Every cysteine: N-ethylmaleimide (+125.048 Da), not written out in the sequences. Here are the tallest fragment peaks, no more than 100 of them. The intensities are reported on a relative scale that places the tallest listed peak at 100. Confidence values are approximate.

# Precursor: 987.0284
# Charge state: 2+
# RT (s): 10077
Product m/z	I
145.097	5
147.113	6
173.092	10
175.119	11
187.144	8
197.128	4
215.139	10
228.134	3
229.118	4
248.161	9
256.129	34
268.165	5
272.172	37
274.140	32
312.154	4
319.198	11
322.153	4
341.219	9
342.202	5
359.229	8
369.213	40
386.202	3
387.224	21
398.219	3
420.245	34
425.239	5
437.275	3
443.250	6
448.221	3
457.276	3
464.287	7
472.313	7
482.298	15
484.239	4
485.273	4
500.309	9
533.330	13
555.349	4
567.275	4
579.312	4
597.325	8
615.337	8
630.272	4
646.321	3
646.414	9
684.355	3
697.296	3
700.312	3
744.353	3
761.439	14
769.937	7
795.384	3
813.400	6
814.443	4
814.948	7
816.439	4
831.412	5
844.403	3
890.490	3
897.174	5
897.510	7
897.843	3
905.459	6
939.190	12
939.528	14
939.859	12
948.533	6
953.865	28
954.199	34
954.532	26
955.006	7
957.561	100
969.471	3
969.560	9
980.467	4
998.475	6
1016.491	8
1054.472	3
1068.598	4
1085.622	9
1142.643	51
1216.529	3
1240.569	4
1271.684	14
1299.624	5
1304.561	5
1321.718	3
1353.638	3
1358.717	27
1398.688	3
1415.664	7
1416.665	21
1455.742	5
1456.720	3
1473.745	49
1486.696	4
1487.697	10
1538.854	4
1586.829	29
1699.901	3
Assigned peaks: 147.113 is y1 +K, 248.161 is y2 +T, 319.198 is y3 +A, 420.245 is y4 +T, 533.330 is y5 +I, 646.414 is y6 +L, 761.439 is y7 +D, 957.561 is y9 +PV, 1085.622 is y10 +Q, 1142.643 is y11 +G, 1271.684 is y12 +E, 1358.717 is y13 +S, 1473.745 is y14 +D, 1586.829 is y15 +L, 1699.901 is y16 +I, 173.092 is b2 +TA, 274.140 is b3 +T, 387.224 is b4 +I, 500.309 is b5 +L, 615.337 is b6 +D, 831.412 is b8 +SE, 1016.491 is b10 +GQ, 1068.598 is y10-NH3, 1455.742 is y14-H2O, 1456.720 is y14-NH3, 256.129 is b3-H2O, 369.213 is b4-H2O, 482.298 is b5-H2O, 597.325 is b6-H2O, 684.355 is b7-H2O, 813.400 is b8-H2O, 998.475 is b10-H2O, 145.097 is a2, 359.229 is a4, 472.313 is a5, 197.128 is PV internal, 229.118 is LD internal, 312.154 is PVD internal, 342.202 is ILD internal, 425.239 is PVDL internal, 443.250 is TILD internal
Hits:
  TATILDSEGQPVDLITATK [0.99]
Elemental formula: C85H145N21O32; Calculated mass: 1972.0365 Da; Precursor error: +2.9 ppm; Explained intensity: 60%; Cleavages seen: 16 of 18; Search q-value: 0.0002
Another precursor seems to contribute: LTNGVAPCSSTPAIFDPR/2 at m/z 985.99, with 175.119 is y1, 215.139 is b2, 272.172 is y2, 386.202 is b4, 485.273 is b5, 1415.664 is y12, 1486.696 is y13

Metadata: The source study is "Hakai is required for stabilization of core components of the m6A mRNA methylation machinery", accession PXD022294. The sample derives from Drosophila melanogaster. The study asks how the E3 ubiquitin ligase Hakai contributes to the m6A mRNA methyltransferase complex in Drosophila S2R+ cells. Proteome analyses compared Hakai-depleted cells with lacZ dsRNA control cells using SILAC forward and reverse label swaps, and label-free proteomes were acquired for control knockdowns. Protease used: trypsin. Tandem mass spectra were obtained on Q Exactive Plus by means of HCD fragmentation.